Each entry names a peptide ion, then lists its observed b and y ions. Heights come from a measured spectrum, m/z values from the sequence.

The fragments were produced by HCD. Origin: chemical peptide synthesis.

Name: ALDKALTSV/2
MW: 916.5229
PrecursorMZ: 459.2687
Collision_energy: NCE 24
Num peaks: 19
118.0863 28 y1
185.1284 32 b2
205.1183 53 y2
300.1554 4 b3
306.1660 11 y3
306.6894 1 b6++
357.2133 3 b7++
400.7292 3 b8++
419.2500 2 y4
423.7502 7 y8++
428.2504 11 b4
490.2871 1 y5
499.2875 6 b5
612.3715 23 b6
618.3821 7 y6
713.4192 41 b7
733.4091 100 y7
800.4512 34 b8
846.4931 6 y8

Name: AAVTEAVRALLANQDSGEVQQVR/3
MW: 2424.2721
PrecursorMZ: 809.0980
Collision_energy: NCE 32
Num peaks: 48
143.0815 22 b2
175.1190 37 y1
242.1499 25 b3
274.1874 21 y2
343.1976 15 b4
399.7271 14 b8++
402.2459 30 y3
435.2456 22 b9++
451.7382 1 y8++
472.2402 8 b5
491.7876 7 b10++
530.3045 60 y4
543.2773 9 b6
548.3297 5 b11++
573.2809 3 y10++
583.8482 2 b12++
629.3729 57 y5
640.8697 1 b13++
642.3457 3 b7
704.8990 7 b14++
722.3630 1 y13++
758.4155 20 y6
762.4125 1 b15++
798.4468 20 b8
815.4370 64 y7
869.4839 35 b9
892.4741 14 y16++
902.4690 100 y8
942.0083 13 y17++
977.5269 24 y18++
982.5680 74 b10
1017.4960 89 y9
1042.0482 21 y19++
1076.5532 3 b21++
1092.5720 54 y20++
1095.6521 58 b11
1126.0875 1 b22++
1142.1062 9 y21++
1145.5546 21 y10
1166.6892 42 b12
1259.5974 22 y11
1280.7321 17 b13
1330.6345 16 y12
1408.7906 3 b14
1443.7186 6 y13
1523.8176 2 b15
1667.8711 1 b17
1796.9137 1 b18

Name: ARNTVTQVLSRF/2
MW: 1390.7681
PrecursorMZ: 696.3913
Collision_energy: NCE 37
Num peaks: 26
166.0863 26 y1
228.1455 30 b2
322.1797 16 b6++
322.1874 16 y2
342.1884 11 b3
386.2090 11 b7++
409.2194 20 y3
435.7432 8 b8++
443.2361 9 b4
492.2853 8 b9++
522.3035 24 y4
535.8013 5 b10++
542.3045 19 b5
613.8518 57 b11++
621.3719 26 y5
643.3522 27 b6
660.8727 13 y11++
749.4304 26 y6
771.4108 72 b7
850.4781 100 y7
870.4792 56 b8
949.5466 42 y8
983.5632 31 b9
1050.5942 37 y9
1070.5953 20 b10
1164.6372 66 y10

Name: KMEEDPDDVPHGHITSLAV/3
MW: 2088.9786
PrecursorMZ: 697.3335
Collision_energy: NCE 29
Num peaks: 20
118.0863 58 y1
189.1234 100 y2
260.1427 7 b2
389.1853 10 b3
516.2853 9 y10++
518.2279 9 b4
633.2549 62 b5
729.3728 9 y14++
730.3076 24 b6
744.3146 71 b13++
800.8566 34 b14++
845.3345 9 b7
851.3805 28 b15++
851.4076 28 y16++
894.8965 70 b16++
951.4385 40 b17++
960.3615 46 b8
986.9571 39 b18++
1031.5632 11 y10
1059.4299 31 b9

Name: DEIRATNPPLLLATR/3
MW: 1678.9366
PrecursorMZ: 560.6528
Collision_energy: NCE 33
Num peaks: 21
175.1190 38 y1
245.0768 4 b2
276.1666 5 y2
347.2037 21 y3
392.2580 10 y7++
400.6985 12 b7++
440.7844 59 y8++
449.2249 10 b8++
460.2878 38 y4
497.7513 9 b9++
514.2620 3 b4
554.2933 10 b10++
573.3719 44 y5
686.3468 9 b6
686.4559 28 y6
718.4408 5 y13++
782.9621 4 y14++
783.5087 73 y7
800.3897 100 b7
880.5615 8 y8
1107.5793 5 b10

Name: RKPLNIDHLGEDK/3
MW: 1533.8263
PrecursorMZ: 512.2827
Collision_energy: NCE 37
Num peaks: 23
147.1128 73 y1
262.1397 81 y2
285.2033 23 b2
349.6770 28 y6++
361.7372 7 b6++
407.1905 7 y7++
419.2507 21 b7++
448.2038 74 y4
487.7802 100 b8++
495.3402 24 b4
544.3222 23 b9++
561.2878 56 y5
572.8329 16 b10++
609.3831 45 b5
637.3542 15 b11++
694.8677 12 b12++
698.3468 42 y6
722.4672 12 b6
813.3737 31 y7
837.4941 67 b7
926.4578 8 y8
974.5530 15 b8
1040.5007 9 y9

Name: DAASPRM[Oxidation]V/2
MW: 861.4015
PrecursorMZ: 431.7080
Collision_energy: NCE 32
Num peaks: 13
118.0863 1 y1
187.0713 100 b2
258.1085 25 b3
259.6414 19 y4++
265.1216 1 y2
303.1574 6 y5++
345.1405 4 b4
421.2228 3 y3
518.2755 73 y4
605.3076 63 y5
676.3447 62 y6
745.3298 1 b7
747.3818 1 y7